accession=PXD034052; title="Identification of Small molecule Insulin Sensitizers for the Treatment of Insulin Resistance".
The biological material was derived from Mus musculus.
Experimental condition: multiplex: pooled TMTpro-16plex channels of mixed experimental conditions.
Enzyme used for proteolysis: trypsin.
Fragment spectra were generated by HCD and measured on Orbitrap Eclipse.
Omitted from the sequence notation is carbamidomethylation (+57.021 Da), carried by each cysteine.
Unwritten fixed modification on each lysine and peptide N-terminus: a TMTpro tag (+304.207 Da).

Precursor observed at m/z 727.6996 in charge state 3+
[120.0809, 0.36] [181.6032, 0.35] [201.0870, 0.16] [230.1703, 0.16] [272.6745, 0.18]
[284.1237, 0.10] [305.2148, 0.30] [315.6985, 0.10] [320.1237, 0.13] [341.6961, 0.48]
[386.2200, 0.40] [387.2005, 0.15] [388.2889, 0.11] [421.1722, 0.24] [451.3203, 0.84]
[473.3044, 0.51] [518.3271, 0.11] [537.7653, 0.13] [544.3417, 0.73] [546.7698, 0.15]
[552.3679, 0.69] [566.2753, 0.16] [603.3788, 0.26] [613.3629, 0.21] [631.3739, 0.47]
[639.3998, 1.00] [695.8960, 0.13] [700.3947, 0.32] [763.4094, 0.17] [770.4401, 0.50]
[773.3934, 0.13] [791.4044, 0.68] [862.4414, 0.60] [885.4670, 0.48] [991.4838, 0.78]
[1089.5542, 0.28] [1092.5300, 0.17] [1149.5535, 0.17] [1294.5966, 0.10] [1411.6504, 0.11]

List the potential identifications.
PAASCAETGFDMSTK (high, 99%)

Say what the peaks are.
* 451.3203 = y1
* 552.3679 = y2
* 639.3998 = y3
* 770.4401 = y4
* 885.4670 = y5
* 1089.5542 = y7
* 473.3044 = b2
* 544.3417 = b3
* 631.3739 = b4
* 791.4044 = b5
* 862.4414 = b6
* 991.4838 = b7
* 1092.5300 = b8
* 1149.5535 = b9
* 1411.6504 = b11
* 613.3629 = b4-H2O
* 773.3934 = b5-H2O
* 603.3788 = a4
* 763.4094 = a5
* 201.0870 = internal AE
* 320.1237 = internal GFD
* 421.1722 = internal TGFD
* 120.0809 = imm(F)
* 305.2148 = cleaved tag

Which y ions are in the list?
y1, y2, y3, y4, y5 and y7.

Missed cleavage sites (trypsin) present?
Missed cleavages: none.

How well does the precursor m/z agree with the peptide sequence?
The computed m/z is 727.6986; the error is therefore +1.4 ppm.

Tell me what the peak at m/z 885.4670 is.
m/z: 885.4670 | Ion: y5 | Description: the last 5 residues (DMSTK), charge 1+